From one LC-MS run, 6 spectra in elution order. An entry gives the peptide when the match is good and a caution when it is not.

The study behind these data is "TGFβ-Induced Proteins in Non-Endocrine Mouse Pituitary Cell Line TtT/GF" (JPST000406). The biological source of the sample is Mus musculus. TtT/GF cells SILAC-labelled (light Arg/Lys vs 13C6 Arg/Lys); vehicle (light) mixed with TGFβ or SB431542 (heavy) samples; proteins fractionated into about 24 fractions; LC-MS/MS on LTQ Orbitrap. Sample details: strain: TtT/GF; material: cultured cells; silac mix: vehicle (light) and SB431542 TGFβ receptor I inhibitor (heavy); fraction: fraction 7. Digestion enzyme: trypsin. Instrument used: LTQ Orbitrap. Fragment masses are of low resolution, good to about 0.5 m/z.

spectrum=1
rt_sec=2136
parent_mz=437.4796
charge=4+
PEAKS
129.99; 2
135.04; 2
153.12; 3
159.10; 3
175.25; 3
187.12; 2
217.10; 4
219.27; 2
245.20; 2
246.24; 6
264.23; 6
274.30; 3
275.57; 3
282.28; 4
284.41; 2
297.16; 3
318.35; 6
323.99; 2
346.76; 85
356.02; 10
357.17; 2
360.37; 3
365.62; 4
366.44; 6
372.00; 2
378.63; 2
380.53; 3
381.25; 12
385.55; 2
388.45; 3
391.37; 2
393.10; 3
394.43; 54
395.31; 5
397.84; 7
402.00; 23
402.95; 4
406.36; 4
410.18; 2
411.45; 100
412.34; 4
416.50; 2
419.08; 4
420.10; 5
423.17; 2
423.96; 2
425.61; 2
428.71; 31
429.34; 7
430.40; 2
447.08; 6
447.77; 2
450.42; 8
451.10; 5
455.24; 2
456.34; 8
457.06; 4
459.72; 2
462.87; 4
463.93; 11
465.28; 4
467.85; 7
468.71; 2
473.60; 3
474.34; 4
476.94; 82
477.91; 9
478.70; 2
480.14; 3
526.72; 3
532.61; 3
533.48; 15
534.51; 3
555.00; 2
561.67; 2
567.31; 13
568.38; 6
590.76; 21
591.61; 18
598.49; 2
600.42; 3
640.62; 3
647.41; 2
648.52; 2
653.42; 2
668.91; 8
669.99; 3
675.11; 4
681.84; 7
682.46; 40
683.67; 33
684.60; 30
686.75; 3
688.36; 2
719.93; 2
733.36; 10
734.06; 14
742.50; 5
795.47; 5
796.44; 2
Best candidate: R[Label:13C(6)]K[Label:13C(6)]EEEHMIDWVEK[Label:13C(6)] (prob. 99%)
Formula: C57[13C]18H117N21O24S; Share of listed intensity explained: 45%; Backbone bonds with an ion: 7 of 12; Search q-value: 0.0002; Protein match: ATP synthase peripheral stalk subunit b, mitochondrial (Atp5pb, Q9CQQ7); Species: Mus musculus
Ions assigned:
153.12 → y1
159.10 → W immonium
282.28 → y2
356.02 → b8+++
381.25 → y3
394.43 → b9+++
411.45 → b6++
456.34 → b10+++
463.93 → y7++
476.94 → b7++
533.48 → b8++
567.31 → y4
568.38 → y4 isotope
590.76 → b9++
682.46 → y5
733.36 → b11++
795.47 → y6
796.44 → y6 isotope

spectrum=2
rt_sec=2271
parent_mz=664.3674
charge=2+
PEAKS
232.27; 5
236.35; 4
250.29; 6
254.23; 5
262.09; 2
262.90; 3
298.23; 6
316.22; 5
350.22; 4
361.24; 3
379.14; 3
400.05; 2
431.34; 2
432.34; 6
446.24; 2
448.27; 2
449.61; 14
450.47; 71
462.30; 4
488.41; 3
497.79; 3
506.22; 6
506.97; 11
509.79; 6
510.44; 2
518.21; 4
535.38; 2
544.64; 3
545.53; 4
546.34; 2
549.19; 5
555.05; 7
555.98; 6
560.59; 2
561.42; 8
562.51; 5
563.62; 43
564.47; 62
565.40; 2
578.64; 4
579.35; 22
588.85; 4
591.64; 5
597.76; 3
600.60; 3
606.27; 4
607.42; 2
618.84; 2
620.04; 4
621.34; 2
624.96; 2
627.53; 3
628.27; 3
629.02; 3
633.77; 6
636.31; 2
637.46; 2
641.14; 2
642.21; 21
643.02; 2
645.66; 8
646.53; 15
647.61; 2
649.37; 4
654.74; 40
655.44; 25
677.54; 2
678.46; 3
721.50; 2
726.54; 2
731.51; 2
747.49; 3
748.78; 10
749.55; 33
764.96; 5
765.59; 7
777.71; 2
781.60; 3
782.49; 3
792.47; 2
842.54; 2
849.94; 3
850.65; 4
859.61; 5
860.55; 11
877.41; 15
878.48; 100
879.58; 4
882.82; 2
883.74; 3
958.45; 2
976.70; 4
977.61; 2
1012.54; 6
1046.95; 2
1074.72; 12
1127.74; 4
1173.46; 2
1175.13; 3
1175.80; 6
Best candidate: AEDK[Label:13C(6)]EWIPVTK[Label:13C(6)] (prob. 99%)
Formula: C48[13C]12H94N14O19; Share of listed intensity explained: 55%; Backbone bonds with an ion: 6 of 10; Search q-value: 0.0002; Protein match: Small ribosomal subunit protein uS5 (Rps2, P25444); Species: Mus musculus
Ions assigned:
254.23 → y2
298.23 → b3-H2O
316.22 → b3
450.47 → y4 or b4
506.97 → y8++
545.53 → y5-H2O
561.42 → b5-H2O
563.62 → y5
564.47 → y9++
579.35 → b5
655.44 → p-H2O++
731.51 → y6-H2O
747.49 → b6-H2O
749.55 → y6
765.59 → b6
860.55 → b7-H2O or y7-H2O
878.48 → y7 or b7
1074.72 → b9
1127.74 → y9
1175.80 → b10

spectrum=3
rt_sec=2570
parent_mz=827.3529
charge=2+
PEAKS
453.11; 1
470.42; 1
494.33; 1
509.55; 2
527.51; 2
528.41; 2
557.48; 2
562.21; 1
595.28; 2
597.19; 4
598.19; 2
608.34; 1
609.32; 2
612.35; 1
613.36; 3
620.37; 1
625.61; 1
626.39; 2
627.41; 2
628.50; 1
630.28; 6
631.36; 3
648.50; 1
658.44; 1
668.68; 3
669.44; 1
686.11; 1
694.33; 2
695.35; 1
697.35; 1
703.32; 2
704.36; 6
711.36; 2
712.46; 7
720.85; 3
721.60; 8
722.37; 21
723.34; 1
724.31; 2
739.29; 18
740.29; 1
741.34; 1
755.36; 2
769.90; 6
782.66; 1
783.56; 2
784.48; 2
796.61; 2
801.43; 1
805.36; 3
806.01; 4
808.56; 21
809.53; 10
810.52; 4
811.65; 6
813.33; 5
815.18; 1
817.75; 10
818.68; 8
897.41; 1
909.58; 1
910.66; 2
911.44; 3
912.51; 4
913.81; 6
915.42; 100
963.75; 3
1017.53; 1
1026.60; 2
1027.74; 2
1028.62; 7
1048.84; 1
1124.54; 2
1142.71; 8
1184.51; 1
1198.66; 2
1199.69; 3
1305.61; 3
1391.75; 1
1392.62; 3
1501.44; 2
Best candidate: C[Carbamidomethyl]TSYNIPC[Carbamidomethyl]TSDMAK[Label:13C(6)] (prob. 99%)
Formula: C60[13C]6H106N18O25S3; Share of listed intensity explained: 52%; Backbone bonds with an ion: 5 of 13; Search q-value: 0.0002; Protein match: SEC24 homolog C, COPII coat complex component (Sec24c, G3X972); Species: Mus musculus
Ions assigned:
609.32 → b5-NH3
721.60 → b6-H2O
722.37 → b6-NH3
723.34 → b6-NH3 isotope
739.29 → b6
740.29 → b6 isotope
808.56 → a7
915.42 → y8
1028.62 → y9
1142.71 → y10
1305.61 → y11
1392.62 → y12

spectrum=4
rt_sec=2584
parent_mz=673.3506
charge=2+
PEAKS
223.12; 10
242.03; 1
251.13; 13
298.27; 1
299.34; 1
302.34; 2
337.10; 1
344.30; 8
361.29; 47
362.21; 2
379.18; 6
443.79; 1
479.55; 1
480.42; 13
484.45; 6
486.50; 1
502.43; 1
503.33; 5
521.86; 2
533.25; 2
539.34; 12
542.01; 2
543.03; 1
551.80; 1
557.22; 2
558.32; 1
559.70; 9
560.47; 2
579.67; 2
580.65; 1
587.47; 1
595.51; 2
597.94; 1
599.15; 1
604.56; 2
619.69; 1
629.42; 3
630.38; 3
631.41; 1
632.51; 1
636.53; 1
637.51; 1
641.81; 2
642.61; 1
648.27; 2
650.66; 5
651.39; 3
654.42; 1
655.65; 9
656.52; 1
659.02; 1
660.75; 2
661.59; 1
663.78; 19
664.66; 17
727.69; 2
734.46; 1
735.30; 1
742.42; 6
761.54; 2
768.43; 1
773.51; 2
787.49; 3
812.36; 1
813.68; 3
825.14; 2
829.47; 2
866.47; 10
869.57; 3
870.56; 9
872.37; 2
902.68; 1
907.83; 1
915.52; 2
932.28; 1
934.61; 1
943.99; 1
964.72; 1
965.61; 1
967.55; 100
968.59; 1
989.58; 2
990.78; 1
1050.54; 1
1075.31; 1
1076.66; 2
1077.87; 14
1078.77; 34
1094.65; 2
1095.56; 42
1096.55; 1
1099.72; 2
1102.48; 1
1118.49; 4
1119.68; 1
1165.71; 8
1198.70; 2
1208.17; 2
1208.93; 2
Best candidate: HIQPGAFDALDR[Label:13C(6)] (prob. 99%)
Formula: C53[13C]6H90N18O18; Share of listed intensity explained: 54%; Backbone bonds with an ion: 7 of 11; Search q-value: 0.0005; Protein match: Vasorin (Vasn, Q9CZT5); Species: Mus musculus
Ions assigned:
223.12 → a2
251.13 → b2
361.29 → b3-H2O
379.18 → b3
480.42 → y4
484.45 → y9++
539.34 → y10-H2O++
595.51 → y5
742.42 → y6
866.47 → b8
870.56 → y8
967.55 → y9
968.59 → y9 isotope
1095.56 → y10
1096.55 → y10 isotope
1165.71 → b11

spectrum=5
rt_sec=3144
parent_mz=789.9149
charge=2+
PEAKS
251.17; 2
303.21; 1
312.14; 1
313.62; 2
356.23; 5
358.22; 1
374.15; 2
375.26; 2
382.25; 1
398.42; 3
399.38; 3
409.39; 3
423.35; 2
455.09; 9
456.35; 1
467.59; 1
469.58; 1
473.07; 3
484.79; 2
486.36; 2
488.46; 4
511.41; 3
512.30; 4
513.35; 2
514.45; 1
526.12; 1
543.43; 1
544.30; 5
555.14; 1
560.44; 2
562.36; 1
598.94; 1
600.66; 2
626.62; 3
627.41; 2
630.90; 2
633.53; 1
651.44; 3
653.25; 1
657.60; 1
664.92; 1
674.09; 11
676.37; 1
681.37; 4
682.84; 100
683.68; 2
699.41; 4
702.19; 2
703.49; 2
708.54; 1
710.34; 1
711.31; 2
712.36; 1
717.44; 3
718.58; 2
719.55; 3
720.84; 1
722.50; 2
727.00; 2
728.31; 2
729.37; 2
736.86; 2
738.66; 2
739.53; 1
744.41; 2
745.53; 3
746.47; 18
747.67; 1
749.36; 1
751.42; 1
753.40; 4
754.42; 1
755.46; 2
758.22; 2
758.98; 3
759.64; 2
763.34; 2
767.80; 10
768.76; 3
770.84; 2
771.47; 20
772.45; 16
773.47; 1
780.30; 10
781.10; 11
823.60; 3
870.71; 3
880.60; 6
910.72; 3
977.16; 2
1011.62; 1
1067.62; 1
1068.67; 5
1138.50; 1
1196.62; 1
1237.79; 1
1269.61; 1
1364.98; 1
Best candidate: TLPAQGMGTAEVLER[Label:13C(6)] (prob. 99%)
Formula: C60[13C]6H113N19O23S; Share of listed intensity explained: 39%; Backbone bonds with an ion: 6 of 14; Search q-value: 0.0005; Protein match: Sphingosine-1-phosphate lyase 1 (Sgpl1, Q8R0X7); Species: Mus musculus
Ions assigned:
511.41 → b5
651.44 → y5
674.09 → y13-H2O++
681.37 → b7-H2O
682.84 → y13++
699.41 → b7
722.50 → y6
781.10 → p-H2O++
823.60 → y7
880.60 → y8
1068.67 → y10

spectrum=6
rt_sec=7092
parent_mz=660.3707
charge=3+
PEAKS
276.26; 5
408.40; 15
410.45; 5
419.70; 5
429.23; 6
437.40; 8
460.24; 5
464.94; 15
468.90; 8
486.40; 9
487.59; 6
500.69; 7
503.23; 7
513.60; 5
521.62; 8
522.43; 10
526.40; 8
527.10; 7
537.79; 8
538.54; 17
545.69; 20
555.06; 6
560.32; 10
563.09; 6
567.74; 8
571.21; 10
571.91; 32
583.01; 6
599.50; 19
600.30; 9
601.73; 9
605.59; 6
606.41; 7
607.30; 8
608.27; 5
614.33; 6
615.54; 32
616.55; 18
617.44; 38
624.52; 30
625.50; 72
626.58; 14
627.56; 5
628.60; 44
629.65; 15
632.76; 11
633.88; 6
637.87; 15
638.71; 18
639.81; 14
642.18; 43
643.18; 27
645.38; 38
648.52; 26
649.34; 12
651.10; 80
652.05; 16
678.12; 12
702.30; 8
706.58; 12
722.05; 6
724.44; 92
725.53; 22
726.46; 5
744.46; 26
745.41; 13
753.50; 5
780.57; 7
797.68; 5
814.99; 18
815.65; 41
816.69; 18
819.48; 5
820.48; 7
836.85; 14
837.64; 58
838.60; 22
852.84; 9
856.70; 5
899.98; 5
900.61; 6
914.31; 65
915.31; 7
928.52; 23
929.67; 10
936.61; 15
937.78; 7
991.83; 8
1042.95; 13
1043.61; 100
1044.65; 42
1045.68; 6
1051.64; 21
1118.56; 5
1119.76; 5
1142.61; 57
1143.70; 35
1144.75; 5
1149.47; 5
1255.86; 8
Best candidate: no confident match